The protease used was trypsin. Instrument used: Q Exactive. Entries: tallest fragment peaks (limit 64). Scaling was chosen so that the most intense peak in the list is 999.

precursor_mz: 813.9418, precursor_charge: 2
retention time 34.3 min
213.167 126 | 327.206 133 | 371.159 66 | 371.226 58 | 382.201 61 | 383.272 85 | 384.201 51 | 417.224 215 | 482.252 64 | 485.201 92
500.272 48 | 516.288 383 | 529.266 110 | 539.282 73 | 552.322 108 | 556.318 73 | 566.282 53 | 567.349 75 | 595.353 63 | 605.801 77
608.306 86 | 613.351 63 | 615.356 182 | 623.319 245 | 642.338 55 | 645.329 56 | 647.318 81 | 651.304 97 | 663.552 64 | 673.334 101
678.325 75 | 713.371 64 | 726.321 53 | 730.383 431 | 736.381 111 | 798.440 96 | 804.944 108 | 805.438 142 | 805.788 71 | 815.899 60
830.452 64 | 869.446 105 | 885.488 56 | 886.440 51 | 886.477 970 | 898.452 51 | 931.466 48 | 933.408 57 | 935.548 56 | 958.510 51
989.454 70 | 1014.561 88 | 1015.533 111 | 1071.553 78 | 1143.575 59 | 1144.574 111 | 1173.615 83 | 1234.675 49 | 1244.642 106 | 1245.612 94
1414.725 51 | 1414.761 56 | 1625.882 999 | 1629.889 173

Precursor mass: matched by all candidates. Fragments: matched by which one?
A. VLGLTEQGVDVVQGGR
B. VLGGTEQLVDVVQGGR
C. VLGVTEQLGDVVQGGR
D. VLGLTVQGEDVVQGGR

Choice A (VLGLTEQGVDVVQGGR).

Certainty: 99%
Interpreted peaks: 383.272 b4, 417.224 y4, 516.288 y5, 595.353 b6-H2O, 613.351 b6, 615.356 y6, 713.371 y7-NH3, 730.383 y7, 798.440 b8, 804.944 p-H2O 2+, 805.438 p-NH3 2+, 869.446 y9-NH3, 886.477 y9, 1143.575 y11, 1244.642 y12, 1414.725 y14